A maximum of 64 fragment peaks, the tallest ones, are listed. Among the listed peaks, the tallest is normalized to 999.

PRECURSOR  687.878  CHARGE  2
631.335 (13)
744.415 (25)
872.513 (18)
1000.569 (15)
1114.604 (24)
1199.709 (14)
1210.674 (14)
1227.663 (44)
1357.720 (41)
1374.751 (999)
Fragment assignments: 1374.751 -> prec, 744.415 -> b6, 1114.604 -> b9, 872.513 -> b7, 1000.569 -> b8, 1210.674 -> b10-NH3, 631.335 -> b5
Rank 1: NVRNFLKQNIE [0.90]
Molecular formula: C60H99N19O18 | Theoretical neutral mass: 1373.7415 Da | Matched intensity: 92% | Cleavages seen: 5 of 10 | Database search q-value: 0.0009

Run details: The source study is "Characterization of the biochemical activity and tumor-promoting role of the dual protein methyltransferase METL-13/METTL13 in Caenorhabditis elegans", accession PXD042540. In terms of species, the sample is from Caenorhabditis elegans. The proteins had been digested by Glu-C.